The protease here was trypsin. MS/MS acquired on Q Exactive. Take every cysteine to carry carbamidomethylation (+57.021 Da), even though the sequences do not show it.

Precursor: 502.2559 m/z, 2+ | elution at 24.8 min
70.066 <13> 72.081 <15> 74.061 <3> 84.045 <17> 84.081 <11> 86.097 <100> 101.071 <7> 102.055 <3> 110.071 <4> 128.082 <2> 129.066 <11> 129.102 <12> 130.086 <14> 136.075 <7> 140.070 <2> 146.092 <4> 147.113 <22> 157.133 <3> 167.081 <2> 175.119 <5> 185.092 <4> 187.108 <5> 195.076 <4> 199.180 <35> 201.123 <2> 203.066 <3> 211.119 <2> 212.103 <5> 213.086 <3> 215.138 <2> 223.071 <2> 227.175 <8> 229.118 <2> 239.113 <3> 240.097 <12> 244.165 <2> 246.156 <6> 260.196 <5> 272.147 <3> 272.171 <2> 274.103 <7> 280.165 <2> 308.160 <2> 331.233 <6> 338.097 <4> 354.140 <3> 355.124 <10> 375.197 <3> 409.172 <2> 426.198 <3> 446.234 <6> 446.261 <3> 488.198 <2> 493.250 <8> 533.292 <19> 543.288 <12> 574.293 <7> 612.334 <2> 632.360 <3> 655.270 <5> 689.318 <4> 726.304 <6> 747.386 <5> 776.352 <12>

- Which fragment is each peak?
  147.113	y1
260.196	y2
331.233	y3
446.261	y4
533.292	y5
632.360	y6
747.386	y7
129.102	y1-H2O
130.086	y1-NH3
239.113	b2-H2O
240.097	b2-NH3
354.140	b3-H2O
355.124	b3-NH3
655.270	b6-H2O
726.304	b7-H2O
101.071	a1
493.250	precursor-H2O++
187.108	VS internal
203.066	SD internal
274.103	SDA internal
72.081	immonium V
84.045	immonium Q-NH3
84.081	immonium K-NH3
86.097	immonium L/I

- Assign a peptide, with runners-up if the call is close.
  * QQDVSDAIK (0.99)
Likely also present: LLSDQAEAR (2+), giving y1 175.119, b2 227.175, y2 246.156, y3 375.197, y4 446.234, y5 574.293, y6 689.318, y7 776.352